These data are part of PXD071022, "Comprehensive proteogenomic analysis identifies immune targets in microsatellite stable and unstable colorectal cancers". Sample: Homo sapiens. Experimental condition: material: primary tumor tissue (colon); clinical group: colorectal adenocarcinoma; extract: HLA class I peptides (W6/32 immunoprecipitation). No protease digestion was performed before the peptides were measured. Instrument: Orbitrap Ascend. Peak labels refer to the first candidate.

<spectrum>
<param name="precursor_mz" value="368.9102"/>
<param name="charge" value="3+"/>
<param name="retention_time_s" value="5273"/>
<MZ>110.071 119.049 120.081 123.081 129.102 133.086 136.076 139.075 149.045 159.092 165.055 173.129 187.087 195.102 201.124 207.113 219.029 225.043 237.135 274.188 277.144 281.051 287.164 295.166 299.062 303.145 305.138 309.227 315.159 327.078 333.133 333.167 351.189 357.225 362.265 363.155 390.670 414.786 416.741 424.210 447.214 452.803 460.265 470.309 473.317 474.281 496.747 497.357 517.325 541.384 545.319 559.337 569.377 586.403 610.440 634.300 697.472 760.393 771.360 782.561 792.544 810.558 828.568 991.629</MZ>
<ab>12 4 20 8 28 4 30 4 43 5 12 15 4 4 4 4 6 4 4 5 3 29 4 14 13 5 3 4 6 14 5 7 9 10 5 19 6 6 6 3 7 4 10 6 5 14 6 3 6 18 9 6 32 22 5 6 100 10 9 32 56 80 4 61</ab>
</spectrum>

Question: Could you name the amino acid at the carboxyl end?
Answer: Tyrosine, Y.

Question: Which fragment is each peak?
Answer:
mz,ion
295.166,y2
452.803,y7++
991.629,y8
201.124,b2
470.309,b4
810.558,b7
792.544,b7-H2O
173.129,a2
782.561,a7
357.225,SLR internal
497.357,RLVK internal
136.076,immonium Y

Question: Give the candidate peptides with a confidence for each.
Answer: ISLRLVKLY (0.95)

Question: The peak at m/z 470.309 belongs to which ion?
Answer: The m/z 470.309 peak is b4, meaning the first 4 residues (ISLR), charge 1+.